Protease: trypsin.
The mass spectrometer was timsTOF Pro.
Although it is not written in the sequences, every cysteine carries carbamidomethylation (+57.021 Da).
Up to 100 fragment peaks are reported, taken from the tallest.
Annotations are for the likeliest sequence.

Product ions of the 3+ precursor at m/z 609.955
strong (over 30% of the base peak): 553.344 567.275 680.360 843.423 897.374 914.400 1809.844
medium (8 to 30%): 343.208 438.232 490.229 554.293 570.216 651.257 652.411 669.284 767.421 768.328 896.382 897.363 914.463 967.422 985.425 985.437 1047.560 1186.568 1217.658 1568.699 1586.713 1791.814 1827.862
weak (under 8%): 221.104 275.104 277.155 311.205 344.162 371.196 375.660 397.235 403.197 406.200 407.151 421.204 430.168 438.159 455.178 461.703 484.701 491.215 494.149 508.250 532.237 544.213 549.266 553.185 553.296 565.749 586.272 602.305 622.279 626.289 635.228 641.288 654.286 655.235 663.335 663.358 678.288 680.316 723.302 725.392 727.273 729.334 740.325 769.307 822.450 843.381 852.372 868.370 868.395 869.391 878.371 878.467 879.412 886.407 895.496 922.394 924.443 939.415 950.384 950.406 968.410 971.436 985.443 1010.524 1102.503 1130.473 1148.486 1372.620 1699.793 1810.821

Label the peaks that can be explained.
438.232 [y3], 567.275 [y4], 680.360 [y5], 843.423 [y6], 914.463 [y7], 729.334 [y11++], 1586.713 [y12], 1699.793 [y13], 371.196 [b3], 508.250 [b4], 914.400 [b7], 985.437 [b8], 1148.486 [b9], 421.204 [y3-NH3], 549.266 [y4-H2O], 663.335 [y5-NH3], 1568.699 [y12-H2O], 654.286 [b5-NH3], 768.328 [b6-NH3], 896.382 [b7-H2O], 897.374 [b7-NH3], 967.422 [b8-H2O], 968.410 [b8-NH3], 484.701 [b8-NH3++], 565.749 [b9-H2O++], 1372.620 [b11-H2O], 886.407 [a7], 1827.862 [precursor], 277.155 [internal-YL], 406.200 [internal-YLE], 544.213 [internal-EHYN]

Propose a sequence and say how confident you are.
QIEHYNEAYLEYQK - 99%

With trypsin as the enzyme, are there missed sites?
Zero missed sites.

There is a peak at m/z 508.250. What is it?
The ion observed at m/z 508.250 is b4. It represents the first 4 residues (QIEH), charge 1+.

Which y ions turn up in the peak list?
y3, y4, y5, y6, y7, y11, y12 and y13.

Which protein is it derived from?
non-specific protein-tyrosine kinase (Amuc_2078, B2UPB6), residues 370 to 383.